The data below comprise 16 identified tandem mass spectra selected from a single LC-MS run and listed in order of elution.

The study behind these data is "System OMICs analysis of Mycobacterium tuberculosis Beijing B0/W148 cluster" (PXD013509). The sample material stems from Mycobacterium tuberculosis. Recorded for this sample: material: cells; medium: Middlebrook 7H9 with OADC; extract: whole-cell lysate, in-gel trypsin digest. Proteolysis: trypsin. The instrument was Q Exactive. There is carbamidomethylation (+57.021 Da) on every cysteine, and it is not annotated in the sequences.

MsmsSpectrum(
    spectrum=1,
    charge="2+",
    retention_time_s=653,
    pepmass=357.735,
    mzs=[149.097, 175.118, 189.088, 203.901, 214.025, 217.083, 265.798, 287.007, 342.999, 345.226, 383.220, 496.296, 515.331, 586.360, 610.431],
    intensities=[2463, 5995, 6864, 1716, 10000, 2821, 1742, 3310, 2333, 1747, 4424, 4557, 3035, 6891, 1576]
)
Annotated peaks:
  175.118 y1+
  345.226 y3+
  515.331 y5+
  586.360 y6+
Suggested sequence: KAAVVAR
Conf.: confident, 99%
Protein: Uncharacterized ABC transporter ATP-binding protein Rv0986 (Rv0986, P9WQK1)
Protein positions: 122-128
Species: Mycobacterium tuberculosis
Neutral mass: 713.455 Da

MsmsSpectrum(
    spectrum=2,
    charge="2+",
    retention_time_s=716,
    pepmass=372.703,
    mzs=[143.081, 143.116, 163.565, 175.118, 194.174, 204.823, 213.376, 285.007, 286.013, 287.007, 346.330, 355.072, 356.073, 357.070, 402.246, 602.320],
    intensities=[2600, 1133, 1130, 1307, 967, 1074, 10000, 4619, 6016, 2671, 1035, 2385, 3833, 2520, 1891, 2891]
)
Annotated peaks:
  143.081 b2+
  175.118 y1+
  402.246 y4+
  602.320 y6+
Suggested sequence: AAAEAGVR
Conf.: fairly confident, 90%
Protein: Probable molybdenum cofactor guanylyltransferase (mobA, P9WJQ9)
Protein positions: 92-99
Species: Mycobacterium tuberculosis
Neutral mass: 743.391 Da

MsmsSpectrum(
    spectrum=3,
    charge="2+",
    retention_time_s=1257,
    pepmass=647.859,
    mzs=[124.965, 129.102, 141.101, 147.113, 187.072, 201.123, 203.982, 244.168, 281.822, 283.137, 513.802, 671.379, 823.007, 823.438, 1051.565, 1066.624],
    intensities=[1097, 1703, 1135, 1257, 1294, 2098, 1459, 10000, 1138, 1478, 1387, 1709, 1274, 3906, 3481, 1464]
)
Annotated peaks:
  129.102 y1-H2O+
  147.113 y1+
  201.123 a2+
  244.168 y2+
  671.379 y6+
  1051.565 b10+
Suggested sequence: EVPANLVGRDPK
Conf.: fairly confident, 90%
Protein: Probable serine protease HtrA1 (htrA1, O06291)
Protein positions: 293-304
Species: Mycobacterium tuberculosis
Neutral mass: 1293.703 Da

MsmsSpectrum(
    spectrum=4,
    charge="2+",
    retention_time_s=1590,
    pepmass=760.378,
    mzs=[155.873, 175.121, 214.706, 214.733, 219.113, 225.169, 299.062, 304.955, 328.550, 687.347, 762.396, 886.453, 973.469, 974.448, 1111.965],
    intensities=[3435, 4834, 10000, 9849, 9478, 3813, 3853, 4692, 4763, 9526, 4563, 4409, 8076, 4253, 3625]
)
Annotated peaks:
  175.121 y1+
  219.113 b2+
  687.347 y7+
  762.396 b8+
  886.453 y10+
  973.469 y11+
Suggested sequence: FAVTQSGAAPGAGETR
Conf.: fairly confident, 90%
Protein: Aminopeptidase N (pepN, A0A045JNU4)
Protein positions: 468-483
Species: Mycobacterium tuberculosis
Neutral mass: 1518.741 Da

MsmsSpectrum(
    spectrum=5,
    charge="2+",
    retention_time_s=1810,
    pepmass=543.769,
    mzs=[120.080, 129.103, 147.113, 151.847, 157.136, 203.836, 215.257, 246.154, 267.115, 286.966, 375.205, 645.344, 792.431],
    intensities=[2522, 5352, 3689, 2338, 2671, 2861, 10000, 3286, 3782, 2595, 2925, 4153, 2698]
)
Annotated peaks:
  120.080 immonium F
  129.103 y1-H2O+
  147.113 y1+
  267.115 a2+
  645.344 y7+
  792.431 y8+
Suggested sequence: M(ox)FFTPATGAK
Conf.: fairly confident, 90%
Neutral mass: 1085.523 Da

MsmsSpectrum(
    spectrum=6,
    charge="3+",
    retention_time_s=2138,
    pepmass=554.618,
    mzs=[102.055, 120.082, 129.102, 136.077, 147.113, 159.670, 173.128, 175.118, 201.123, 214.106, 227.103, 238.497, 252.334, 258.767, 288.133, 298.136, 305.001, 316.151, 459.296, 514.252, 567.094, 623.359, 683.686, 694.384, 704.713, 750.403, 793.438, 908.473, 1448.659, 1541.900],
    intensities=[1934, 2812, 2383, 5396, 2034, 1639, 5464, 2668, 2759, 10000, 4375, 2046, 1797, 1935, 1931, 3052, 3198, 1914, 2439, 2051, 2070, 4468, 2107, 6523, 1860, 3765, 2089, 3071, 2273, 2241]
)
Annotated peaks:
  102.055 immonium E
  129.102 y1-H2O+
  136.077 immonium Y
  147.113 y1+
  173.128 a2+
  201.123 b2+
  459.296 y4+
  514.252 b5+
  750.403 y6+
Suggested sequence: VTSPEPEATYQALQK
Conf.: fairly confident, 90%
Protein: Chaperone protein ClpB (clpB, P9WPD1)
Protein positions: 149-163
Species: Mycobacterium tuberculosis
Neutral mass: 1660.832 Da

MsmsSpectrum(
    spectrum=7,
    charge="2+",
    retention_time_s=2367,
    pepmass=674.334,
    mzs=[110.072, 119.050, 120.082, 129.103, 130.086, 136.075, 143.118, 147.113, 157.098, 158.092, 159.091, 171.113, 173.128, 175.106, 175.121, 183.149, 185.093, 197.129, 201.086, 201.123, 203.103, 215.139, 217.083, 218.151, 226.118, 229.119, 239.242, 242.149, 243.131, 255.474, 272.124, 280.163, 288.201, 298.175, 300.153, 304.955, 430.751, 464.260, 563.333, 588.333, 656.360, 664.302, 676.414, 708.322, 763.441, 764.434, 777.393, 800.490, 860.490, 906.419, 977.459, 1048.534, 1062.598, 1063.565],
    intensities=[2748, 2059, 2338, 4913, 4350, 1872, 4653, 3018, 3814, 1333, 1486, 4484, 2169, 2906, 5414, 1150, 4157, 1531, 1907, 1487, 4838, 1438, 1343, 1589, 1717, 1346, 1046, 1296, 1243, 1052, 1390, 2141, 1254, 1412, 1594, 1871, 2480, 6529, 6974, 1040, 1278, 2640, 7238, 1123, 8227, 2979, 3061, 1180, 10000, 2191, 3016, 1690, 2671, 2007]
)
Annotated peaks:
  143.118 a2+
  158.092 y1-NH3+
  171.113 b2+
  175.121 y1+
  300.153 b3+
  664.302 y6+
  777.393 y7+
  906.419 y8+
  977.459 y9+
Suggested sequence: VAEAAELMSEAAR
Conf.: confident, 99%
Protein: p-hydroxybenzoic acid--AMP ligase FadD22 (fadD22, P9WQ61)
Protein positions: 121-133
Species: Mycobacterium tuberculosis
Neutral mass: 1346.653 Da

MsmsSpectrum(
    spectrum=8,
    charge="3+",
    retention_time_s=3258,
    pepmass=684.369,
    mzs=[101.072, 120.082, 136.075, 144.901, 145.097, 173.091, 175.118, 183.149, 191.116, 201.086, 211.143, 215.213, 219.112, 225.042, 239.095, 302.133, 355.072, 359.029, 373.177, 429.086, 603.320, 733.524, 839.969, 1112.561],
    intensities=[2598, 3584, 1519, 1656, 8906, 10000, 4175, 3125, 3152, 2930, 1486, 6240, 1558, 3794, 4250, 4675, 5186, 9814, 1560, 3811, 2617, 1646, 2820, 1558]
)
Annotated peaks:
  136.075 immonium Y
  145.097 a2+
  173.091 b2+
  175.118 y1+
  302.133 b3+
  603.320 y5+
  839.969 y15++
Suggested sequence: TAEAPPLGELEAIRPYPAR
Conf.: fairly confident, 90%
Protein: Probable cytochrome c oxidase subunit 1 (ctaD, P9WP71)
Protein positions: 2-20
Species: Mycobacterium tuberculosis
Neutral mass: 2050.085 Da

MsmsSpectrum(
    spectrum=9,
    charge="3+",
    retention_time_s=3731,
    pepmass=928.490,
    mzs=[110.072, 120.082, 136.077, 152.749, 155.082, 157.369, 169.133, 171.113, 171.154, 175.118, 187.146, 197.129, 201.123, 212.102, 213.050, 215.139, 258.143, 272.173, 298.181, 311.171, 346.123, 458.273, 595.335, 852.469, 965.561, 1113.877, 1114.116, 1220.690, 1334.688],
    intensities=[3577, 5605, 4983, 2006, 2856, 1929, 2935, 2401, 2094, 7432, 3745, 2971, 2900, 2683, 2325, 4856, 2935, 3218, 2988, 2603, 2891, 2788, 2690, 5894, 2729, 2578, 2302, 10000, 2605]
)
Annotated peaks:
  110.072 immonium H
  120.082 immonium F
  155.082 internal PG
  171.113 internal IG
  175.118 y1+
  187.146 a2+
  197.129 b2-H2O+
  201.123 internal VT
  212.102 internal NP
  215.139 b2+
  272.173 y2+
  298.181 b3-H2O+
  346.123 internal TED
  458.273 y4+
  595.335 y5+
  852.469 y8+
  965.561 y9+
  1220.690 y12+
Suggested sequence: LTTEDFAGVTISLTNPGTIGTVHSVPR
Conf.: fairly confident, 90%
Protein: Multifunctional 2-oxoglutarate metabolism enzyme (kgd, P9WIS5)
Protein positions: 245-271
Species: Mycobacterium tuberculosis
Neutral mass: 2782.448 Da

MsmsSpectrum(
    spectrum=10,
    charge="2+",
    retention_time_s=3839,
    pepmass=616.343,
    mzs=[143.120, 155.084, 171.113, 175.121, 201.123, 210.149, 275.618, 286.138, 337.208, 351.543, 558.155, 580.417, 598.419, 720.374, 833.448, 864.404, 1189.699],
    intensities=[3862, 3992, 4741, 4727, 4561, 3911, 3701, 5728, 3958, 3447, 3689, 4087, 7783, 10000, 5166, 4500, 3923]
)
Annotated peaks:
  143.120 a2+
  171.113 b2+
  175.121 y1+
  286.138 b3+
  720.374 y7+
  833.448 y8+
Suggested sequence: GIDLLGNAGFVR
Conf.: fairly confident, 90%
Protein: ESX-5 secretion system protein EccA5 (eccA5, P9WPI1)
Protein positions: 539-550
Species: Mycobacterium tuberculosis
Neutral mass: 1230.671 Da

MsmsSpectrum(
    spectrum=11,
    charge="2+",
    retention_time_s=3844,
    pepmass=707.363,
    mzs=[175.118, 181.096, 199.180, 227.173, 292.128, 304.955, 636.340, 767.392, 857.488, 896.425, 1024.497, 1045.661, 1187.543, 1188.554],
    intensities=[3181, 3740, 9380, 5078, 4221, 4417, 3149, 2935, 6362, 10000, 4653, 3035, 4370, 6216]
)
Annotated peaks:
  175.118 y1+
  199.180 a2+
  227.173 b2+
  292.128 internal YQ
  636.340 y5+
  767.392 y6+
  896.425 y7+
  1024.497 y8+
  1187.543 y9+
  1188.554 y9+ iso1
Suggested sequence: LIYQEMLANYR
Conf.: confident, 99%
Protein: Uncharacterized protein Rv1836c (Rv1836c, P9WLQ9)
Protein positions: 581-591
Species: Mycobacterium tuberculosis
Neutral mass: 1412.711 Da

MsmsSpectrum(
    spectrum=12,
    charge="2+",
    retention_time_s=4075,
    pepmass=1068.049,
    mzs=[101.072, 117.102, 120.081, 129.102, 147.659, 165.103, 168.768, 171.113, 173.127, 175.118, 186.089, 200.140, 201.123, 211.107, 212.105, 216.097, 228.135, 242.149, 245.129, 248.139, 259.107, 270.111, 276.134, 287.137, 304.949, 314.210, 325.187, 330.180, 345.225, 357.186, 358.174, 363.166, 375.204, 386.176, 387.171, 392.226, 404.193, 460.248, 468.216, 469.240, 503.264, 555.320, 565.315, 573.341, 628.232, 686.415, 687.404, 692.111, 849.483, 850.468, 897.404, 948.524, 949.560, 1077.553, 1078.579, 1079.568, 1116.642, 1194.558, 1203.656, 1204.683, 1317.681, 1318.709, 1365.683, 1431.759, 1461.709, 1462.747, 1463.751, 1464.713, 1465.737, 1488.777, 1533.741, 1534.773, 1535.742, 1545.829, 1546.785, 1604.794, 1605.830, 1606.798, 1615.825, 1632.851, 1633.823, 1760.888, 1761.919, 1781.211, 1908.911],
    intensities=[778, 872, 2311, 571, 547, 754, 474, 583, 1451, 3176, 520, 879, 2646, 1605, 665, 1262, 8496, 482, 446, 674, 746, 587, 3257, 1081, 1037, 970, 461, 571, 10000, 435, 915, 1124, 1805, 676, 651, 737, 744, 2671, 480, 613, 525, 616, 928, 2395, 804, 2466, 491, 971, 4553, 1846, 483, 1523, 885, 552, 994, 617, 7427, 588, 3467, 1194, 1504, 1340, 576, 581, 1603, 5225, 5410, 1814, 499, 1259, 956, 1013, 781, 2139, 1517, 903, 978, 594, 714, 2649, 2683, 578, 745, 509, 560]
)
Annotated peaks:
  101.072 immonium Q
  120.081 immonium F
  171.113 internal AV
  175.118 y1+
  200.140 a2+
  211.107 b2-NH3+
  216.097 internal QS
  228.135 b2+
  248.139 internal QF-CO
  276.134 internal QF
  345.225 y3+
  357.186 b3-H2O+
  358.174 b3-NH3+
  363.166 internal FQS
  375.204 b3+
  404.193 internal QFQ
  460.248 y4+
  503.264 b4+
  555.320 y5-H2O+
  573.341 y5+
  686.415 y6+
  849.483 y7+
  1116.642 y10+
  1203.656 y11+
  1431.759 y13+
  1488.777 y14+
  1545.829 y15+
  1615.825 y16-NH3+
  1632.851 y16+
  1760.888 y17+
Suggested sequence: VQFQSGGNNSPAVYLLDGLR
Conf.: confident, 99%
Protein: Diacylglycerol acyltransferase/mycolyltransferase Ag85B (fbpB, P9WQP1)
Protein positions: 64-83
Species: Mycobacterium tuberculosis
Neutral mass: 2134.083 Da

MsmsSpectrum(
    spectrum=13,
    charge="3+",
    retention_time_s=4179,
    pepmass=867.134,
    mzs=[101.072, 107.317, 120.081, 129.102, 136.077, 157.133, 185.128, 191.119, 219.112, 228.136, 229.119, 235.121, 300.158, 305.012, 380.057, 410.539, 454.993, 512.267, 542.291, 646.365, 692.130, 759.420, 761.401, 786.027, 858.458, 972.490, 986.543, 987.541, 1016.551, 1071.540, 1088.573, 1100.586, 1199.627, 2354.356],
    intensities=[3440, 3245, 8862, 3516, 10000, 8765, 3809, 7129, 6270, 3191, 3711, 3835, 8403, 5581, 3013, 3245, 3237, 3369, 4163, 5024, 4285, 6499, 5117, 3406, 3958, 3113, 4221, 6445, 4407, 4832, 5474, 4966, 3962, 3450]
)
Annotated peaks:
  101.072 immonium Q
  120.081 immonium F
  646.365 y6+
  761.401 y7+
  858.458 y8+
  972.490 y9+
  987.541 b9+
  1071.540 y10+
Suggested sequence: KAFLEDLAVVTGGQVVNPDAGMVLR
Conf.: fairly confident, 90%
Protein: Chaperonin GroEL 1 (groEL1, P9WPE9)
Protein positions: 284-308
Species: Mycobacterium tuberculosis
Neutral mass: 2598.380 Da

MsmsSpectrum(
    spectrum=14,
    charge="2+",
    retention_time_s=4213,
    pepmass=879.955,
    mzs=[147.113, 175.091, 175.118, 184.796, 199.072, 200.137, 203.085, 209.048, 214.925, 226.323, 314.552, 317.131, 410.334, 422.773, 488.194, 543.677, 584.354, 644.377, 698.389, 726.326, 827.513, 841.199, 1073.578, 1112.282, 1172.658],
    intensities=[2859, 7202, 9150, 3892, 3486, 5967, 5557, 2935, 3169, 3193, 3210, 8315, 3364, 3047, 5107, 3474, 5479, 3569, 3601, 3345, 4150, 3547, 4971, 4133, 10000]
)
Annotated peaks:
  175.118 y1+
  199.072 b2-H2O+
  488.194 b5+
  584.354 y5+
  698.389 y6+
  1073.578 y9+
  1172.658 y10+
Suggested sequence: DTAEAVVEFVNPIQAR
Conf.: fairly confident, 90%
Protein: Tryptophan--tRNA ligase (trpS, P9WFT3)
Protein positions: 280-295
Species: Mycobacterium tuberculosis
Neutral mass: 1757.895 Da

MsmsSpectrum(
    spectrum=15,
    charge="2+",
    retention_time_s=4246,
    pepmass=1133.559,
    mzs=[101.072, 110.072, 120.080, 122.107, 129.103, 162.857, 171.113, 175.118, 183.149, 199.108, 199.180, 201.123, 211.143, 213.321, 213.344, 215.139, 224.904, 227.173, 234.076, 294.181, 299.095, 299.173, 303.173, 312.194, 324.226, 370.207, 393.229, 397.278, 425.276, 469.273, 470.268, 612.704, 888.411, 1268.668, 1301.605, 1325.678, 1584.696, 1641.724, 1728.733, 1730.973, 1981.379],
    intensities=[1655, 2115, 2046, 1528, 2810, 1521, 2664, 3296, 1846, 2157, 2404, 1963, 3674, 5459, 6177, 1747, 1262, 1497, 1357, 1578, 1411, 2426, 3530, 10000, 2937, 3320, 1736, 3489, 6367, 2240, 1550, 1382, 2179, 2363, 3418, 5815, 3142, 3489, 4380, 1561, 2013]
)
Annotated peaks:
  120.080 immonium F
  171.113 a2+
  175.118 y1+
  199.108 b2+
  294.181 b3-H2O+
  312.194 b3+
  324.226 internal PLI
  393.229 y3+
  397.278 a4+
  425.276 b4+
  1301.605 y11+
  1584.696 y14+
  1641.724 y15+
  1728.733 y16+
Suggested sequence: TPLIISGPADGASNWYTEFAR
Conf.: fairly confident, 90%
Protein: Protein translocase subunit SecA 1 (secA1, P9WGP5)
Protein positions: 220-240
Species: Mycobacterium tuberculosis
Neutral mass: 2265.103 Da

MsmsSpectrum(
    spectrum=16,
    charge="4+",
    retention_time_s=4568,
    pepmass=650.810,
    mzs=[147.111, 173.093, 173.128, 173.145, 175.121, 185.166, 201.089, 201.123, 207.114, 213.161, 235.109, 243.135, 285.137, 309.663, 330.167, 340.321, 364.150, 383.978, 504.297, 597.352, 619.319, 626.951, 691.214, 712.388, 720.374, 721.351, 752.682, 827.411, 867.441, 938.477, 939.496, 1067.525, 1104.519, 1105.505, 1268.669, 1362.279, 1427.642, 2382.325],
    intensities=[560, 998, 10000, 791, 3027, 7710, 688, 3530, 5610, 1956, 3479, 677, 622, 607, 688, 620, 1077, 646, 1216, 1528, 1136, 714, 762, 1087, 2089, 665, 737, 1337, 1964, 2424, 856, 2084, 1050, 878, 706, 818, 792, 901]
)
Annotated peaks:
  175.121 y1+
  185.166 a2+
  213.161 b2+
  330.167 internal SIE
  597.352 y4+
  712.388 y5+
  827.411 y6+
  1104.519 y8+
  1427.642 y11+
Suggested sequence: IVSIEAFEHFGHENYDDFFKR
Conf.: fairly confident, 90%
Protein: Hydroxymycolate synthase MmaA4 (mmaA4, Q79FX8)
Protein positions: 142-162
Species: Mycobacterium tuberculosis
Neutral mass: 2599.211 Da